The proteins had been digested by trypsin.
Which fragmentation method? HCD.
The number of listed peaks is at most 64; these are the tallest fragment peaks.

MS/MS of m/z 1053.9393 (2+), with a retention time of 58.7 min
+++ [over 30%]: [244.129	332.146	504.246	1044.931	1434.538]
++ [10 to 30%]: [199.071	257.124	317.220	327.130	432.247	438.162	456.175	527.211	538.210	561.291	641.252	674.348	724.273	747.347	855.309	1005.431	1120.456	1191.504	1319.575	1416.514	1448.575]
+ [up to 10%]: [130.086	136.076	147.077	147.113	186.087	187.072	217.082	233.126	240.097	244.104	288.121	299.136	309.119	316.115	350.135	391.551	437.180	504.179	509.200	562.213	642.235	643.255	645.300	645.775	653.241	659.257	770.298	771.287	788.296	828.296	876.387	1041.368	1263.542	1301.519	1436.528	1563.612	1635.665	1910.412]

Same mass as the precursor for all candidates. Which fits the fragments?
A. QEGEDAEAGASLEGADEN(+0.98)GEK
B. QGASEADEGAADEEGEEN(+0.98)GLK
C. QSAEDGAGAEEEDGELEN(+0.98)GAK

Candidate B, QGASEADEGAADEEGEEN(+0.98)GLK. Matched b and y ion counts: 1 for A, 16 for B and 4 for C.

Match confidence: 99%
Fragment matches:
  130.086 y1-NH3
  147.113 y1
  186.087 b2
  240.097 b3-NH3
  257.124 b3
  288.121 internal-ASE
  316.115 internal-EAD
  317.220 y3
  327.130 b4-NH3
  432.247 y4
  456.175 b5-NH3
  527.211 b6-NH3
  561.291 y5
  641.252 b7-H2O
  642.235 b7-NH3
  659.257 b7
  747.347 y7
  770.298 b8-H2O
  771.287 b8-NH3
  788.296 b8
  828.296 b9-NH3
  876.387 y8
  1005.431 y9
  1044.931 precursor-H2O++
  1120.456 y10
  1191.504 y11
  1319.575 y13
  1448.575 y14
  1563.612 y15